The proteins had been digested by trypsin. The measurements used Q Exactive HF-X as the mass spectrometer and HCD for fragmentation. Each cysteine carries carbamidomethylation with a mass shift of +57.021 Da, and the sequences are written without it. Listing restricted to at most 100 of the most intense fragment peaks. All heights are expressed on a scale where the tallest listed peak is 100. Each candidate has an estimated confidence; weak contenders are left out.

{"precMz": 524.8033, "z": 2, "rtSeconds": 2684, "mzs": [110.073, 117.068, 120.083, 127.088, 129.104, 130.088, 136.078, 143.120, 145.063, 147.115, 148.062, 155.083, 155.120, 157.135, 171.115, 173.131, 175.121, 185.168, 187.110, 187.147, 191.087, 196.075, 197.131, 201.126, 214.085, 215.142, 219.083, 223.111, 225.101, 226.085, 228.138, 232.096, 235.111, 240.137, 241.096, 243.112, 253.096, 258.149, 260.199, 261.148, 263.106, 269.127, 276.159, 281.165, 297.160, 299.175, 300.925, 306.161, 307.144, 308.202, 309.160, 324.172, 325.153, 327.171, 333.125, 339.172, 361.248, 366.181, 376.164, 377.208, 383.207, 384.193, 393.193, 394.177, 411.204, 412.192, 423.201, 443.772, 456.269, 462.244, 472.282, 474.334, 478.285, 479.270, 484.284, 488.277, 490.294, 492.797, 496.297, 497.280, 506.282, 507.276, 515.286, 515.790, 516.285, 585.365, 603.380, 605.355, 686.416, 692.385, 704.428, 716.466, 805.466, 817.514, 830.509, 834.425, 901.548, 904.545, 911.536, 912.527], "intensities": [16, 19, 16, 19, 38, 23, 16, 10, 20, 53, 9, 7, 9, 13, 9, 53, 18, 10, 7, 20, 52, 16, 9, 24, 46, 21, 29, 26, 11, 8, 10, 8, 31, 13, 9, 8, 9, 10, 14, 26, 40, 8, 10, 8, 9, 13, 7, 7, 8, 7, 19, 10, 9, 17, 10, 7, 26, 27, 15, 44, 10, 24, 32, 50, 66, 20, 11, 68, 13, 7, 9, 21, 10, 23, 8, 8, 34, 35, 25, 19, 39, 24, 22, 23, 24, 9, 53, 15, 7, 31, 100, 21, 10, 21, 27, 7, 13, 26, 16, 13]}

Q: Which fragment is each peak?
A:
y1 +K: 147.115
y2 +E: 276.159
y3 +T: 377.208
y4 +L: 490.294
y5 +L: 603.380
y6 +T: 704.428
y7 +L: 817.514
y8 +S: 904.545
y9^2+ +S: 496.297
b2 +GS: 145.063
b3 +S: 232.096
y1-H2O: 129.104
y1-NH3: 130.088
y2-H2O: 258.149
y4-H2O: 472.282
y5-H2O: 585.365
y6-H2O: 686.416
y8-H2O^2+: 443.772
b3-H2O: 214.085
b4-H2O: 327.171
a2: 117.068

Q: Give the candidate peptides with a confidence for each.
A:
1) GSSLTLLTEK, probability 0.99
Likely interfering peptide: QNISVLSMR/2 at m/z 524.29, with y1 175.121, b2 243.112, y2 306.161, y4 506.282, y5 605.355, y6 692.385, y7 805.466